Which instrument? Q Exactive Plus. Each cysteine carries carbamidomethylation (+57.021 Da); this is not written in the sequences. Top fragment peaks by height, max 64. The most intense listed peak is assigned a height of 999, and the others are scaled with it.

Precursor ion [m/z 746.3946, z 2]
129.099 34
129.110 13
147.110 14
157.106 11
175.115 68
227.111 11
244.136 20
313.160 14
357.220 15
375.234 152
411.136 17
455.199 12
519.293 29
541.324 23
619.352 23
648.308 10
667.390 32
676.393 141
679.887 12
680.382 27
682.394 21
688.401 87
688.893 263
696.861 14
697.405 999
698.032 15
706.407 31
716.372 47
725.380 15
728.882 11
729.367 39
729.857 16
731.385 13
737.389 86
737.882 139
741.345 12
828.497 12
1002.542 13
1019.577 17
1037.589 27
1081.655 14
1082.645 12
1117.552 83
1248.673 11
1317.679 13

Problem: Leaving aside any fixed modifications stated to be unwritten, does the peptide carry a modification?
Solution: Yes. To be listed: phosphorylation on S3.

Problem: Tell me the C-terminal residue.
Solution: Residue: arginine (R).

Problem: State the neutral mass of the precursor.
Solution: 1490.775 Da, the result of (m/z minus 1.00728) times 2.

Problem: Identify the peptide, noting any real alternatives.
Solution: SRS[+79.9663]PRKPIDSLR (firm, 98%)

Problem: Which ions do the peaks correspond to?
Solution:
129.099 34 none
129.110 13 none
147.110 14 none
157.106 11 y1-H2O
175.115 68 y1
227.111 11 b2-NH3
244.136 20 b2
313.160 14 b3-H3PO4
357.220 15 y3-H2O
375.234 152 y3
411.136 17 b3
455.199 12 none
519.293 29 none
541.324 23 y9++
619.352 23 none
648.308 10 none
667.390 32 none
676.393 141 none
679.887 12 none
680.382 27 none
682.394 21 y6-H2O
688.401 87 none
688.893 263 none
696.861 14 none
697.405 999 precursor-H3PO4++
698.032 15 none
706.407 31 none
716.372 47 none
725.380 15 none
728.882 11 none
729.367 39 none
729.857 16 none
731.385 13 none
737.389 86 precursor-H2O++
737.882 139 precursor-NH3++
741.345 12 none
828.497 12 y7
1002.542 13 b8
1019.577 17 b9-H3PO4
1037.589 27 none
1081.655 14 y9
1082.645 12 y9 isotope
1117.552 83 b9
1248.673 11 y10
1317.679 13 b11